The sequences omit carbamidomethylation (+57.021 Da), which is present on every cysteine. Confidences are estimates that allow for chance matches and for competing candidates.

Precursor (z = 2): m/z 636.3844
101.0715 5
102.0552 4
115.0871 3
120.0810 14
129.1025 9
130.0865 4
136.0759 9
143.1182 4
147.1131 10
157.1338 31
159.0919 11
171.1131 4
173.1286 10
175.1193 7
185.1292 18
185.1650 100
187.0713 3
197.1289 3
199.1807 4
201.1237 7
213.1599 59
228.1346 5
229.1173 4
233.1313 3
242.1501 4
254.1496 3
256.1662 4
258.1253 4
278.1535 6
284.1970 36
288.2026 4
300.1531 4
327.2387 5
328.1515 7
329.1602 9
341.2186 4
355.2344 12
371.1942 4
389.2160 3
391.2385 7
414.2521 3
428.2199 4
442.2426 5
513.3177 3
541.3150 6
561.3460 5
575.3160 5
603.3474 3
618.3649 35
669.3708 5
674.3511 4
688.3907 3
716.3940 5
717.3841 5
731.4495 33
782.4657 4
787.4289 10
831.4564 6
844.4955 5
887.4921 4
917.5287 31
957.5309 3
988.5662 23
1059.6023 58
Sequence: VIAAWIGGLLMK
How sure: confident, 99%
Modified residues: none; Calculated monoisotopic mass: 1270.7472 Da; Explained intensity: 76%; Backbone bonds with an ion: 9 of 11; Precursor neutral mass: 1270.754 Da
Fragment ions:
a2	185.1650
b2	213.1599
y10	1059.6023
b3	284.1970
y6	618.3649
y7	731.4495
y8	917.5287
internal IA-CO	157.1338
y9	988.5662
internal IA	185.1292
b4	355.2344
immonium W	159.0919
y1	147.1131
y1-H2O	129.1025
internal AAW	329.1602
y3	391.2385
y2	278.1535
b5	541.3150
y5	561.3460
internal IGG	228.1346
a4	327.2387
internal IAAW	442.2426
internal IAA	256.1662
internal IG	171.1131
internal IGGL	341.2186
internal IG-CO	143.1182
internal AW	258.1253
y1-NH3	130.0865
a5	513.3177

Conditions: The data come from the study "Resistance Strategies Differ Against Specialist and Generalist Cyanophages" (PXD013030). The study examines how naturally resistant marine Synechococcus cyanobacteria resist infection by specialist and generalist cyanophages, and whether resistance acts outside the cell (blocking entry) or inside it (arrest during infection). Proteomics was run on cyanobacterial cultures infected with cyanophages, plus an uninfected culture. Sample conditions: organism: Synechococcus; treatment: cyanophage infection. Enzymatic digestion was performed using trypsin. The measurements used Q Exactive as the mass spectrometer and HCD for fragmentation.